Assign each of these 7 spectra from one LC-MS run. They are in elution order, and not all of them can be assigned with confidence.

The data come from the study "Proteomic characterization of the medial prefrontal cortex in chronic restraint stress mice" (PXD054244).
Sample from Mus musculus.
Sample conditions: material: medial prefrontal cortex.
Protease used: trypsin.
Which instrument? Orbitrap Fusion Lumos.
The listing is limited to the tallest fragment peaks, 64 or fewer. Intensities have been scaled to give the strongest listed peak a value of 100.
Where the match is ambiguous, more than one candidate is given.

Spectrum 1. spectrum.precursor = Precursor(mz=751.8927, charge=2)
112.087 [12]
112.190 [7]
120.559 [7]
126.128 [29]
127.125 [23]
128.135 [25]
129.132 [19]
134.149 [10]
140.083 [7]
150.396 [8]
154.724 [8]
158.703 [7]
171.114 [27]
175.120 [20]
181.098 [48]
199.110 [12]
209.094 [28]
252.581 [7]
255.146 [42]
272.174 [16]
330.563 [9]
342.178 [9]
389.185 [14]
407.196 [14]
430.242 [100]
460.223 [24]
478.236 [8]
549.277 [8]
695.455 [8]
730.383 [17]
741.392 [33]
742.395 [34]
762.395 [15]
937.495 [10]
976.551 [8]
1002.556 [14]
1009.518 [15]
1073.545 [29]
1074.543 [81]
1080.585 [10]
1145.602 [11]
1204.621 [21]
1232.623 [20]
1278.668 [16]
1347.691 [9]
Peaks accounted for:
175.120: y1 +R
272.174: y2 +P
430.242: y4 +AS
741.392: y7 +PVD
209.094: b2 +Q[-17.0265]P
407.196: b4 +PT
478.236: b5 +A
549.277: b6 +A
762.395: b8 +GR
1073.545: b11 +PVD
255.146: y2-NH3
342.178: y3-NH3
937.495: y9-NH3
389.185: b4-H2O
460.223: b5-H2O
181.098: a2
171.114: int. PT-CO
199.110: int. PT
112.087: imm R-NH3
First choice: Q[-17.0265]PPTAAGRPVDASPR
Probability: 0.70
Other candidates: none of these 0.30
Observed mass: 1501.771 Da

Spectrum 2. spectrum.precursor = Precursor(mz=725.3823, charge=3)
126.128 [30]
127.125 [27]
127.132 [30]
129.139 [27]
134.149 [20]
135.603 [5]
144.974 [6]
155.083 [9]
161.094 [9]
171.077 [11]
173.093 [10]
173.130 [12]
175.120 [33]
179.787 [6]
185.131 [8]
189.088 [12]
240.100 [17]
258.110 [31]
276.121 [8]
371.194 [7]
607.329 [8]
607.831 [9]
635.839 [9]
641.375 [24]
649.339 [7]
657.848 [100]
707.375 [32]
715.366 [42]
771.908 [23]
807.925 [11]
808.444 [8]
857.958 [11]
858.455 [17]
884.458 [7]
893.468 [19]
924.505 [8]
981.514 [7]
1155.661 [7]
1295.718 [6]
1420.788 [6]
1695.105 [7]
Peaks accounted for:
175.120: y1 +R
641.375: y6
607.329: y13^2
657.848: y14^2 +T
715.366: y15^2 +N[+0.9840]
771.908: y16^2 +L
857.958: y18^2 +TA
893.468: y19^2 +A
189.088: b2 +TS
276.121: b3 +S
924.505: y9-NH3
649.339: y14-NH3^2
884.458: y19-H2O^2
171.077: b2-H2O
258.110: b3-H2O
371.194: b4-H2O
161.094: a2
155.083: int. AT-H2O
173.093: int. AT
185.131: int. IA
607.831: y13^2 13C
858.455: y18^2 13C
First choice: TSSIATALN[+0.9840]TSGAGGSRPAQAVR
Probability: 0.90
Mods: deamidation on N9
Mass error: +7.5 ppm
Source protein: Misshapen-like kinase 1 (Mink1, Q9JM52)
Taxon: Mus musculus
Observed mass: 2173.125 Da

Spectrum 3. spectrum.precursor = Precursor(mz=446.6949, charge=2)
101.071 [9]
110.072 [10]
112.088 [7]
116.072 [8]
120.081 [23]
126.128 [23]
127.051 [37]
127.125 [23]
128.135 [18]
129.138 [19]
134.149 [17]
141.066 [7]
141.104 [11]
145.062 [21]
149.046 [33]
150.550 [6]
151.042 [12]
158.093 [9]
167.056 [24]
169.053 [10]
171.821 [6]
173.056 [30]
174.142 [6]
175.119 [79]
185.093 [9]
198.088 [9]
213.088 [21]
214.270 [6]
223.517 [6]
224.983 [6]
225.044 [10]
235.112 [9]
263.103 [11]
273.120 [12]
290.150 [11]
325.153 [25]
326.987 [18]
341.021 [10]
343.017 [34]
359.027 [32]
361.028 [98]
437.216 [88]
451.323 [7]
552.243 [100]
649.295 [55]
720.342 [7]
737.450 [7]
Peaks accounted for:
175.119: y1 +R
290.150: y2 +D
437.216: y3 +F
552.243: y4 +D
649.295: y5 +P
325.153: y5^2
720.342: y6 +A
173.056: b2 +GD
158.093: y1-NH3
273.120: y2-NH3
145.062: a2
185.093: int. PD-CO
213.088: int. PD
263.103: int. DF
112.088: imm R-NH3
120.081: imm F
First choice: GDAPDFDR
Probability: 0.99
Mods: none
Mass error: +3.3 ppm
Observed mass: 891.375 Da

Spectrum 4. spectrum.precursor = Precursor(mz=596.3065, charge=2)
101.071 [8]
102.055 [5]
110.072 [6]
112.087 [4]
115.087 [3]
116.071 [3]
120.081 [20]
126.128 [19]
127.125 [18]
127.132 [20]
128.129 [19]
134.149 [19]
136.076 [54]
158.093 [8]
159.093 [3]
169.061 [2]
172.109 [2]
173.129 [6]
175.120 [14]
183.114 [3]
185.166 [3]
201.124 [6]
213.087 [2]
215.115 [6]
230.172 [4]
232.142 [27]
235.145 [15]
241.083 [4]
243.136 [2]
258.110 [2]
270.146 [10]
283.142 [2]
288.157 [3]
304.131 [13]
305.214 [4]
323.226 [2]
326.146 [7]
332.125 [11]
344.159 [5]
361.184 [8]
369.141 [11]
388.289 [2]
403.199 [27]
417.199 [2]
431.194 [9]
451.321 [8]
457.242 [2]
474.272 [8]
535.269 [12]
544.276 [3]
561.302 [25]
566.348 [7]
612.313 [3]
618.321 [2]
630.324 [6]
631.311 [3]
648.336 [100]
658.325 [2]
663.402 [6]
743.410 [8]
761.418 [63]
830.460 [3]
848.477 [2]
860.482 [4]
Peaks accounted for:
175.120: y1 +R
232.142: y2 +G
361.184: y3 +E
474.272: y4 +I
561.302: y5 +S
648.336: y6 +S
761.418: y7 +L
860.482: y8 +V
169.061: b2 +Q[-17.0265]G
332.125: b3 +Y
431.194: b4 +V
544.276: b5 +L
631.311: b6 +S
158.093: y1-NH3
215.115: y2-NH3
344.159: y3-NH3
457.242: y4-NH3
630.324: y6-H2O
743.410: y7-H2O
304.131: a3
403.199: a4
173.129: int. LS-CO
183.114: int. LS-H2O
201.124: int. LS
243.136: int. IE
270.146: int. LSS-H2O
288.157: int. LSS
417.199: int. SSIE
102.055: imm E
112.087: imm R-NH3
136.076: imm Y
First choice: Q[-17.0265]GYVLSSIEGR
Probability: 0.70
Other candidates: none of these 0.30
Observed mass: 1190.598 Da

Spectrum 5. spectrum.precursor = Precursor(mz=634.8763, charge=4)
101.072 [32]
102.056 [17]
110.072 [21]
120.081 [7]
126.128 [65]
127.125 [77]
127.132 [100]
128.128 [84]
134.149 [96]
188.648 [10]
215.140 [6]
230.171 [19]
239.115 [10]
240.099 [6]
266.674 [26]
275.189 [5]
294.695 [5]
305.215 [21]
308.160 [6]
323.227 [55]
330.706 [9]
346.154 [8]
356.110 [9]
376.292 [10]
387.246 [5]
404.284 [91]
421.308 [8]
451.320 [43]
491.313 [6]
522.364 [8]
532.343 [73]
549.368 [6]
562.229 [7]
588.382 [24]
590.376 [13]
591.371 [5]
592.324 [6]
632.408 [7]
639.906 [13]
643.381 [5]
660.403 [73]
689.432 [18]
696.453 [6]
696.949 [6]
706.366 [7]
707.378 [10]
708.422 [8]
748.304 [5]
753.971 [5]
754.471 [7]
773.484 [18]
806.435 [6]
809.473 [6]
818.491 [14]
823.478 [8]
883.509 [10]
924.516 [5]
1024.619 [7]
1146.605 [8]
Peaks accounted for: no assignments
First choice: unassigned
Observed mass: 2535.476 Da

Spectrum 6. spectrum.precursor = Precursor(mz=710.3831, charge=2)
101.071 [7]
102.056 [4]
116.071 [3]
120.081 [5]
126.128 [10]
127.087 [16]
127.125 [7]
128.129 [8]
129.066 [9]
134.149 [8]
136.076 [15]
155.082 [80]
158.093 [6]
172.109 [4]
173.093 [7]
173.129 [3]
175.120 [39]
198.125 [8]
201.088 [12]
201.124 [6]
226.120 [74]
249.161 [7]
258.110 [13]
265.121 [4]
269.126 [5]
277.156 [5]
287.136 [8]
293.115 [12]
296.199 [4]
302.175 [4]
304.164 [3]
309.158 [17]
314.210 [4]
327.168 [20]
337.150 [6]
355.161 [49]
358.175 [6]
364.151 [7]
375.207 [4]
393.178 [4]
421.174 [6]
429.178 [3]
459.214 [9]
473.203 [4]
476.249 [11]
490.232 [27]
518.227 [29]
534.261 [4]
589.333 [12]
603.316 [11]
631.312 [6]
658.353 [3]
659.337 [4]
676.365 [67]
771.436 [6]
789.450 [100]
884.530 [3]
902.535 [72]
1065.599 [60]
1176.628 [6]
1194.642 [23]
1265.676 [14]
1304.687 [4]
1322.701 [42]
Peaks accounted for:
175.120: y1 +R
304.164: y2 +E
476.249: y4 +TA
589.333: y5 +I
676.365: y6 +S
789.450: y7 +I
902.535: y8 +I
1065.599: y9 +Y
1194.642: y10 +E
1265.676: y11 +A
1322.701: y12 +G
155.082: b2 +PG
226.120: b3 +A
355.161: b4 +E
518.227: b5 +Y
631.312: b6 +I
158.093: y1-NH3
287.136: y2-NH3
358.175: y3-NH3
658.353: y6-H2O
659.337: y6-NH3
771.436: y7-H2O
884.530: y8-H2O
1176.628: y10-H2O
1304.687: y12-H2O
337.150: b4-H2O
127.087: a2
198.125: a3
327.168: a4
490.232: a5
603.316: a6
101.071: int. GA-CO
129.066: int. GA
173.093: int. TA
173.129: int. IS-CO
201.088: int. AE
201.124: int. IS
249.161: int. YI-CO
258.110: int. GAE
265.121: int. EY-CO
277.156: int. YI
293.115: int. EY
296.199: int. IIS-H2O
302.175: int. SIT
314.210: int. IIS
364.151: int. AEY
421.174: int. GAEY
102.056: imm E
136.076: imm Y
First choice: PGAEYIISITAER
Probability: 0.99
Mods: none
Mass error: +7.8 ppm
Source protein: Tenascin-R (Tnr, Q8BYI9)
Taxon: Mus musculus
Observed mass: 1418.752 Da

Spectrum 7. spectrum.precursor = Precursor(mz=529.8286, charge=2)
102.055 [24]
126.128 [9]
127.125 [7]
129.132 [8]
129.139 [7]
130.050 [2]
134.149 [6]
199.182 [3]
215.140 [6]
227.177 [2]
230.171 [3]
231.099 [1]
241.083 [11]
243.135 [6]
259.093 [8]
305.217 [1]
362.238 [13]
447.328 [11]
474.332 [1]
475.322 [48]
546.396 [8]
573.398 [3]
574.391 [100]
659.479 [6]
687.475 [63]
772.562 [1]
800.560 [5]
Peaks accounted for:
574.391: y5
687.475: y6 +I
800.560: y7 +L
259.093: b2 +EE
215.140: y4-NH3^2
241.083: b2-H2O
102.055: a1
231.099: a2
199.182: int. LI-CO
227.177: int. LI
243.135: int. EL
First choice: EELIKSLVK
Probability: 0.45
Other candidates: none of these 0.55
Observed mass: 1057.643 Da